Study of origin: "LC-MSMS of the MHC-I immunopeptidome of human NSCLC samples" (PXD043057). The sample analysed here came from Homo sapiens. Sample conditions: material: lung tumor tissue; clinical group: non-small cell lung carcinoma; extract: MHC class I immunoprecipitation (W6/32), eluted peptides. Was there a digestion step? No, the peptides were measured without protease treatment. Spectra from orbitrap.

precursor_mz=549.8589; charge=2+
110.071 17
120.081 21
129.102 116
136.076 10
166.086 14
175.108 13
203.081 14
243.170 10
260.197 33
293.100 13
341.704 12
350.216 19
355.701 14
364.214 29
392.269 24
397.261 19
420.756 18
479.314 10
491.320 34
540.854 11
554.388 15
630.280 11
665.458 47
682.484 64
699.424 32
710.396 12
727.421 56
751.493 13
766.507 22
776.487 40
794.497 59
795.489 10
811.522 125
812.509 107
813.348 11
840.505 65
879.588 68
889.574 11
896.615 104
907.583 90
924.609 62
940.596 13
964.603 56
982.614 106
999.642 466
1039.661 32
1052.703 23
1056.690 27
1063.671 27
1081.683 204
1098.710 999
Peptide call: RRKLKELGV (confidence 99%)
Modifications: none; Molecular formula: C48H91N17O12; Monoisotopic mass: 1097.7033 Da; Error: -0.1 ppm; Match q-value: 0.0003; Precursor neutral mass: 1097.703 Da; Order not shown by the fragments: R1-L4
Peak annotations:
110.071 17 n/a
120.081 21 n/a
129.102 116 n/a
136.076 10 n/a
166.086 14 n/a
175.108 13 y2
203.081 14 n/a
243.170 10 n/a
260.197 33 n/a
293.100 13 n/a
341.704 12 n/a
350.216 19 n/a
355.701 14 n/a
364.214 29 n/a
392.269 24 n/a
397.261 19 b6-18(2+)
420.756 18 n/a
479.314 10 n/a
491.320 34 b8(2+)
540.854 11 precursor-18(2+)
554.388 15 b4
630.280 11 n/a
665.458 47 b5-17
682.484 64 b5
699.424 32 n/a
710.396 12 n/a
727.421 56 n/a
751.493 13 n/a
766.507 22 n/a
776.487 40 n/a
794.497 59 b6-17
795.489 10 n/a
811.522 125 b6
812.509 107 n/a
813.348 11 n/a
840.505 65 n/a
879.588 68 n/a
889.574 11 n/a
896.615 104 a7
907.583 90 b7-17
924.609 62 b7
940.596 13 n/a
964.603 56 b8-17
982.614 106 n/a
999.642 466 n/a
1039.661 32 n/a
1052.703 23 n/a
1056.690 27 n/a
1063.671 27 n/a
1081.683 204 n/a
1098.710 999 precursor